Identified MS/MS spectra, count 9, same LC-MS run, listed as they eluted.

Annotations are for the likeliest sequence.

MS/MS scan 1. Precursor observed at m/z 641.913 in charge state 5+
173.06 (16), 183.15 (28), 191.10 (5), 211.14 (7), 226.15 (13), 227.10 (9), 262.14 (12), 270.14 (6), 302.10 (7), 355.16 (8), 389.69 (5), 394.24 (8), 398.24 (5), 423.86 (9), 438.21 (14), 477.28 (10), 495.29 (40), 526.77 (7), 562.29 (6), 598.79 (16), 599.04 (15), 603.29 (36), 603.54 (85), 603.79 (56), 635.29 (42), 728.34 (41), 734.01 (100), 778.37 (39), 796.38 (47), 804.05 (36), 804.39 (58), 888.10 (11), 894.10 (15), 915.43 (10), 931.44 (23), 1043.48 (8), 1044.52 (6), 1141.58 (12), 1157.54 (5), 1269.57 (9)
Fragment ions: 173.06 -> b2 | 191.10 -> y2 | 270.14 -> int. PAT | 302.10 -> b3 | 355.16 -> int. PEQ | 389.69 -> b8-H2O 2+ | 394.24 -> int. PKPA | 398.24 -> int. KPAT | 423.86 -> y11 3+ | 438.21 -> b9-H2O 2+ | 495.29 -> int. PKPAT | 635.29 -> y11 2+ | 734.01 -> y20 3+ | 778.37 -> b8-H2O | 796.38 -> b8 | 804.05 -> y22 3+ | 804.39 -> y22 3+ isotope | 915.43 -> y8 | 1043.48 -> y9 | 1269.57 -> y11
Top candidate: GDEPKPATPIASERVDTTAPEQQSTDRHTA
P(correct): 0.90
Chemical formula: C132H213N41O52
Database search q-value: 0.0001

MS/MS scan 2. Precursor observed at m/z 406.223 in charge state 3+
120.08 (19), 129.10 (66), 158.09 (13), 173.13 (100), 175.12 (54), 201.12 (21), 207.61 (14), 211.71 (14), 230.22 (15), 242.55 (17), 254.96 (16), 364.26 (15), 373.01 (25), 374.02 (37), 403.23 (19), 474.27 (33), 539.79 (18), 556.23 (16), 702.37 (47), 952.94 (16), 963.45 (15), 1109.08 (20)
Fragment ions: 158.09 -> y1-NH3 | 173.13 -> a2 | 175.12 -> y1 | 201.12 -> b2 | 403.23 -> y3 | 474.27 -> y4 | 702.37 -> y6
Top candidate: SLADKDIALDR
P(correct): 0.99
Chemical formula: C51H89N15O19
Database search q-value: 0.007

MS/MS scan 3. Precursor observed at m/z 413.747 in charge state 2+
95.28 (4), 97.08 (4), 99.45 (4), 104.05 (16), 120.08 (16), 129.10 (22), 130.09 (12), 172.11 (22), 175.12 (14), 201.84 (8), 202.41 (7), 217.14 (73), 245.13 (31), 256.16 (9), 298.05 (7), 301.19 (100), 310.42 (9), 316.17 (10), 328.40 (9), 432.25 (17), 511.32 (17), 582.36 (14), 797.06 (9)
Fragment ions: 104.05 -> immonium M | 129.10 -> y1-H2O | 130.09 -> y1-NH3 | 217.14 -> a2 | 245.13 -> b2 | 256.16 -> y5 2+ | 301.19 -> y3 | 316.17 -> b3 | 511.32 -> y5 | 582.36 -> y6
Top candidate: MLAPIPGK
P(correct): 0.90
Chemical formula: C38H67N9O9S
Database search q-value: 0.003

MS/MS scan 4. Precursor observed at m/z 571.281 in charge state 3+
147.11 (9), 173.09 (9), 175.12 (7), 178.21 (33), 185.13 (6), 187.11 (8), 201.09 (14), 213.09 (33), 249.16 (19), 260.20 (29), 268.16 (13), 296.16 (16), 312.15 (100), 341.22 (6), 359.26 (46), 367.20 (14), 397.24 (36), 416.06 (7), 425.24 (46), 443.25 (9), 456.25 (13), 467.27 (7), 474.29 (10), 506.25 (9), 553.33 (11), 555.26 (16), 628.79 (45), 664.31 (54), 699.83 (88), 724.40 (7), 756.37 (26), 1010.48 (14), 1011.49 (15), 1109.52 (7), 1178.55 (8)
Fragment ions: 173.09 -> a2 | 175.12 -> y1 | 201.09 -> b2 | 296.16 -> b3-H2O | 367.20 -> b4-H2O | 456.25 -> b5 | 555.26 -> y9 2+ | 628.79 -> y10 2+ | 664.31 -> y11 2+ | 699.83 -> y12 2+ | 756.37 -> y13 2+
Top candidate: EAIAAFGRGEC[+57.0215]FVER
P(correct): 0.90
Chemical formula: C74H114N22O23S
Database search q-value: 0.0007

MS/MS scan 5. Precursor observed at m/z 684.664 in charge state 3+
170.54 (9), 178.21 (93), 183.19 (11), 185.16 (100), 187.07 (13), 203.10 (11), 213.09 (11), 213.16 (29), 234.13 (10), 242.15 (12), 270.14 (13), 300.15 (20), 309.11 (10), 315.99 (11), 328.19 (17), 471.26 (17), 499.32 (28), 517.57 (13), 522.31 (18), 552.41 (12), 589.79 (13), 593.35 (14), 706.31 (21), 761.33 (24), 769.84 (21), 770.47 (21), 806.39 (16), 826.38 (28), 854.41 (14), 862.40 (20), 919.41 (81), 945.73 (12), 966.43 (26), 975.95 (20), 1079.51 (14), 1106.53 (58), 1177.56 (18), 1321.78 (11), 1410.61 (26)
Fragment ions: 270.14 -> b3-H2O | 522.31 -> y4 | 593.35 -> y5 | 854.41 -> y16 2+ | 1106.53 -> y9 | 1177.56 -> y10
Top candidate: SSLGGAATTEAPWDDAPHLR
P(correct): 0.90
Chemical formula: C88H134N26O31
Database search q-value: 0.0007

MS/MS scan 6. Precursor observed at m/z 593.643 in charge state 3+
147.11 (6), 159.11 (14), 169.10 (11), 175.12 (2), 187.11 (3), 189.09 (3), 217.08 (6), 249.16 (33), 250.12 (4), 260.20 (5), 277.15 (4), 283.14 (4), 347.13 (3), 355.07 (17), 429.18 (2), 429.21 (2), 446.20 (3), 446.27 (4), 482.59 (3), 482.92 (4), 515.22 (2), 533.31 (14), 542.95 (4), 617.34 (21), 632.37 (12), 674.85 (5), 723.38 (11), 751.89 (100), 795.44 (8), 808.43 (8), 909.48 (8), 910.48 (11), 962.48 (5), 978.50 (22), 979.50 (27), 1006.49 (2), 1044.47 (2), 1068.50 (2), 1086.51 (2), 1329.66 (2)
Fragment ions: 175.12 -> y1 | 249.16 -> a2 | 277.15 -> b2 | 482.59 -> y13 3+ | 482.92 -> y13 3+ isotope | 617.34 -> y11 2+ | 674.85 -> y12 2+ | 723.38 -> y13 2+ | 751.89 -> y14 2+ | 808.43 -> y15 2+
Top candidate: YIGPDGNLRDYVVAAR
P(correct): 0.90
Chemical formula: C79H123N23O24
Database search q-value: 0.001

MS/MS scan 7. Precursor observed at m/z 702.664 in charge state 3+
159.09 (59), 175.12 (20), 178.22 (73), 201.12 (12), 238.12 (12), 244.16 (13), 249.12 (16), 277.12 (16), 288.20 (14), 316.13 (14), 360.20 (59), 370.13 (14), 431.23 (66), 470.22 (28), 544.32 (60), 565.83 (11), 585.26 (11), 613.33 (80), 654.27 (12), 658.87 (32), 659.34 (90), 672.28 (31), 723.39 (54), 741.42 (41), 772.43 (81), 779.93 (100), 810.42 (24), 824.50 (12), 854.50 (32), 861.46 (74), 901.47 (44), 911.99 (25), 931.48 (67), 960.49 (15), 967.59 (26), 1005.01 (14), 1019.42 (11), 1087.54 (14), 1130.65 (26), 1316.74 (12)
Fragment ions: 159.09 -> immonium W | 175.12 -> y1 | 249.12 -> a2 | 277.12 -> b2 | 360.20 -> y3 | 431.23 -> y4 | 470.22 -> int. PSAVD | 544.32 -> y5 | 585.26 -> b6-H2O | 659.34 -> y6 | 772.43 -> y7 | 901.47 -> y8 | 1019.42 -> b10 | 1087.54 -> y9
Top candidate: EFAPSAVDSDWELDIAGQR
P(correct): 0.99
Chemical formula: C92H136N24O33
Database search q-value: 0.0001

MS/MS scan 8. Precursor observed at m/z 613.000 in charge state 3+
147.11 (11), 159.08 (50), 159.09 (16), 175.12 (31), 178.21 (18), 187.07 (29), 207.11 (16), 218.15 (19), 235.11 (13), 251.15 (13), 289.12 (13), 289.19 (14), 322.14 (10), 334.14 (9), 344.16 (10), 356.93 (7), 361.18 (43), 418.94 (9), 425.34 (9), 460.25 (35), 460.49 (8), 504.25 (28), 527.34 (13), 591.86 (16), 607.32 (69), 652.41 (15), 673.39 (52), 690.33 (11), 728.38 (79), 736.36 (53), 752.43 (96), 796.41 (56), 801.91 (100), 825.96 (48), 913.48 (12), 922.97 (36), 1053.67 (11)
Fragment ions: 147.11 -> y1 | 159.08 -> a2 | 187.07 -> b2 | 207.11 -> int. FS-CO | 218.15 -> y2 | 235.11 -> int. FS | 289.19 -> y3 | 322.14 -> int. SAY | 334.14 -> b3 | 527.34 -> y10 2+ | 591.86 -> y11 2+ | 607.32 -> p-NH3 3+ | 673.39 -> y12 2+ | 752.43 -> y14 2+ | 801.91 -> b15-NH3 2+ | 825.96 -> y15 2+ | 1053.67 -> y10
Top candidate: DAFSAYETALRPLIAAK
P(correct): 0.99
Chemical formula: C84H133N21O25
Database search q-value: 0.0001

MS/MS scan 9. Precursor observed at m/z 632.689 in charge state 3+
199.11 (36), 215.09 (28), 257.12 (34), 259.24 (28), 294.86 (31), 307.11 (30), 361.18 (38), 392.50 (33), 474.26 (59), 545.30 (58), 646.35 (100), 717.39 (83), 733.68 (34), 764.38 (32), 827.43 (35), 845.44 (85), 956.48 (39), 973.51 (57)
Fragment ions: 199.11 -> int. PT | 257.12 -> int. QQ | 361.18 -> y3 | 474.26 -> y4 | 545.30 -> y5 | 646.35 -> y6 | 717.39 -> y7 | 827.43 -> y8-H2O | 845.44 -> y8 | 956.48 -> y9-NH3 | 973.51 -> y9
Top candidate: SAPTLLNLLQQATAIADR
P(correct): 0.90
Chemical formula: C82H142N24O27
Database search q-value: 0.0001

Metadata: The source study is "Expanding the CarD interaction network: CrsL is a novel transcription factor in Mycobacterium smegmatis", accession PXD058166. organism=Mycolicibacterium smegmatis. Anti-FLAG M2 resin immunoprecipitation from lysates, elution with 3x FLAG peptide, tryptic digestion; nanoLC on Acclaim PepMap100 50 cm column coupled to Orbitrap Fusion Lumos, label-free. The sample: material: cells; genotype: ApeB-FLAG; treatment: anhydrotetracycline induction; dose: 10 ng/mL anhydrotetracycline; time: stationary phase (24 h); medium: Middlebrook 7H9 with 0.2% glycerol and 0.05% Tween 80; extract: anti-FLAG immunoprecipitation eluate. Proteolysis was carried out with trypsin. Precursors were fragmented using HCD; instrument: Orbitrap Fusion Lumos.